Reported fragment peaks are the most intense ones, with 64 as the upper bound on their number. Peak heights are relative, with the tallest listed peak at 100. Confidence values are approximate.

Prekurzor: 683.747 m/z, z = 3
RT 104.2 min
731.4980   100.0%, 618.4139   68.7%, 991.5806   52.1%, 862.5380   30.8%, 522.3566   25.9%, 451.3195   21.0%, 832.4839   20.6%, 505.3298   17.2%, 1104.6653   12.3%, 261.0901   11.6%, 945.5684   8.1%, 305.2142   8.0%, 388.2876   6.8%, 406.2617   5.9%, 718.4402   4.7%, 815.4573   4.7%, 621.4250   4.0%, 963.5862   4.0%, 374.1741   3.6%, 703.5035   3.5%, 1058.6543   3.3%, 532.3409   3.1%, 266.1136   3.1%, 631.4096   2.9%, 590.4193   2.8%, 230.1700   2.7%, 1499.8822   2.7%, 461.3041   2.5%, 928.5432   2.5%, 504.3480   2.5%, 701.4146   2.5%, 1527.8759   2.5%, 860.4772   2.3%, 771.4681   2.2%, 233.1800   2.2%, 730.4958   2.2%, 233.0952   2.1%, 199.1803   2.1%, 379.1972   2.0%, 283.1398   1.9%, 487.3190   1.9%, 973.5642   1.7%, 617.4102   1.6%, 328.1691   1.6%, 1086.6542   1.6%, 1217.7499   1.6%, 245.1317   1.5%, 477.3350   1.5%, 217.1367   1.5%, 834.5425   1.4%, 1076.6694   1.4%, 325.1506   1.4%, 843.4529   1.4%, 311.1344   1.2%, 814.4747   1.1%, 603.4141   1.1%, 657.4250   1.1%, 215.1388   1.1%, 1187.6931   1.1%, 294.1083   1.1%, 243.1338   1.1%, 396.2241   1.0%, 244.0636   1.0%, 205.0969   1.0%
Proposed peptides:
1. [TMTpro]-TVLIMELINN[Ammonia-loss]VAK[TMTpro], 75%
Annotated peaks:
internal-EL-28 215.1388
internal-IM-28 217.1367
internal-ME-28 233.0952
internal-EL 243.1338
internal-IM 245.1317
internal-ME 261.0901
cleaved tag 305.2142
internal-NN[Ammonia-loss]V 311.1344
internal-INN[Ammonia-loss] 325.1506
internal-IME 374.1741
b1 406.2617
y1 451.3195
a2 477.3350
b2-18 487.3190
y2-18 504.3480
b2 505.3298
y2 522.3566
a3 590.4193
y3-18 603.4141
b3 618.4139
y3 621.4250
y4-17 701.4146
a4 703.5035
y4 718.4402
b4 731.4980
y5-17 815.4573
y5 832.4839
a5 834.5425
b5 862.5380
y6-17 928.5432
y6 945.5684
a6 963.5862
b6-18 973.5642
b6 991.5806
y7 1058.6543
a7 1076.6694
b7-18 1086.6542
b7 1104.6653
y8 1187.6931
b8 1217.7499
a11 1499.8822
b11 1527.8759

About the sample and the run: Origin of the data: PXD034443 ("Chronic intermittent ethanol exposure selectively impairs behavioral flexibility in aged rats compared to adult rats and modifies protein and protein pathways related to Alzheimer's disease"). Origin (species): Rattus norvegicus. Sample conditions: material: hippocampus; time: aged (70 weeks old at start); tmt mix: ethanol gavage and water gavage rats; fraction: 2. The enzyme used for digestion was trypsin. The instrument used was Q Exactive HF.